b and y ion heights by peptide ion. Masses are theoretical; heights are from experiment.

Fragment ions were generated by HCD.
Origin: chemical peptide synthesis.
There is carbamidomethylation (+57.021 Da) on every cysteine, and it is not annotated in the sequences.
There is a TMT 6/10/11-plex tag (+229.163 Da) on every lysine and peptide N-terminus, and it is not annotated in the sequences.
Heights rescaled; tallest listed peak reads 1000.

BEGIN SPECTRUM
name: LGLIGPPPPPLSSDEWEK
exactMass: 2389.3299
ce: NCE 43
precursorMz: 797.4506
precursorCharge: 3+
#mz	Relative intensity	label
343.254	40	b1
376.276	170	y1
400.276	150	b2
505.318	110	y2
513.360	360	b3
626.444	110	b4
683.465	1000	b5
691.398	90	y3
708.864	40	y10++
820.440	50	y4
935.467	20	y5
1022.499	30	y6
1109.531	40	y7
1319.668	30	y9
1416.721	30	y10
END SPECTRUM

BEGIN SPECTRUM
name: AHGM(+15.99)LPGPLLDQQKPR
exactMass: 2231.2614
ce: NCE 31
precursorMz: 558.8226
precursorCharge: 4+
#mz	Relative intensity	label
175.119	21	y1
219.637	43	b2++
248.147	172	b3++
272.172	21	y2
301.207	11	b1
321.665	742	b4++
378.207	194	b5++
438.266	43	b2
441.936	97	y9+++
443.277	118	y5++
455.244	32	b7++
493.294	258	y11+++
495.288	65	b3
500.790	32	y6++
530.989	11	y12+++
557.333	75	y7++
613.875	43	y8++
642.323	129	b4
662.401	226	y9++
690.912	333	y10++
739.438	1000	y11++
755.407	129	b5
795.980	54	y12++
885.547	21	y5
909.481	11	b7
1000.574	21	y6
1113.658	11	y7
END SPECTRUM

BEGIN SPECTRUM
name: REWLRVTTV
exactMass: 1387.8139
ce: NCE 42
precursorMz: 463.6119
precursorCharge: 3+
#mz	Relative intensity	label
118.086	938	y1
193.639	875	b1++
219.134	562	y2
258.161	500	b2++
320.182	125	y3
351.200	625	b3++
386.271	312	b1
407.742	1000	b4++
485.793	250	b5++
515.314	188	b2
535.327	188	b6++
575.351	250	y5
585.851	125	b7++
688.435	312	y6
701.393	125	b3
814.477	438	b4
874.515	312	y7
1003.557	188	y8
END SPECTRUM

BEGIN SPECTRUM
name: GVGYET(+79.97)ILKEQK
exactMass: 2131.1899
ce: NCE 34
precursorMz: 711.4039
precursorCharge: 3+
#mz	Relative intensity	label
287.192	240	b1
376.276	450	y1
386.260	340	b2
443.282	150	b3
495.821	470	y4++
504.334	360	y2
552.363	490	y5++
606.345	160	b4
608.905	1000	y6++
633.377	370	y3
735.387	280	b5
750.417	70	b9++
763.933	30	y8++
814.939	60	b10++
990.635	40	y4
1103.719	60	y5
END SPECTRUM

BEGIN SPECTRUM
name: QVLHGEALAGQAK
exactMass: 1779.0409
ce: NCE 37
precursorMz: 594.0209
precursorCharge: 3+
#mz	Relative intensity	label
354.224	310	b4++
358.229	60	b1
376.276	190	y1
382.734	330	b5++
447.256	950	b6++
447.313	180	y2
457.297	180	b2
482.774	1000	b7++
539.316	100	b8++
570.381	360	b3
574.835	40	b9++
575.371	80	y3
603.346	20	b10++
632.393	370	y4
703.430	300	y5
707.440	70	b4
764.462	10	b5
816.514	70	y6
887.551	40	y7
893.504	30	b6
964.541	20	b7
1073.615	20	y9
END SPECTRUM

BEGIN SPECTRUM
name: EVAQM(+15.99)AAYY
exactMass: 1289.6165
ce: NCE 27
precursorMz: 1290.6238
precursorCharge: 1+
#mz	Relative intensity	label
359.213	210	b1
458.281	360	b2
529.318	410	b3
634.254	10	y5
657.377	720	b4
762.313	20	y6
804.412	450	b5
833.350	10	y7
875.449	620	b6
932.418	20	y8
946.487	1000	b7
1109.550	860	b8
END SPECTRUM

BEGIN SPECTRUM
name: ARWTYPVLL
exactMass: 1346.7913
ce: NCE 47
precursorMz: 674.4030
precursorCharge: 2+
#mz	Relative intensity	label
132.102	205	y1
245.186	313	y2
301.207	385	b1
372.721	626	b4++
454.253	578	b5++
457.308	675	b2
502.779	1000	b6++
552.314	145	b7++
643.388	133	b3
744.435	410	b4
907.499	349	b5
1004.552	60	b6
1103.620	36	b7
END SPECTRUM

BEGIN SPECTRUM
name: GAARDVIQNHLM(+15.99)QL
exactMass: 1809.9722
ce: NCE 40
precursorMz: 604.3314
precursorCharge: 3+
#mz	Relative intensity	label
132.102	40	y1
260.160	30	y2
287.192	20	b1
293.187	20	b4++
350.701	110	b5++
358.229	30	b2
400.235	40	b6++
407.196	20	y3
429.266	30	b3
456.777	80	b7++
520.806	260	b8++
577.828	1000	b9++
646.357	350	b10++
700.394	20	b5
702.899	50	b11++
776.417	20	b12++
1040.605	20	b8
1154.648	120	b9
END SPECTRUM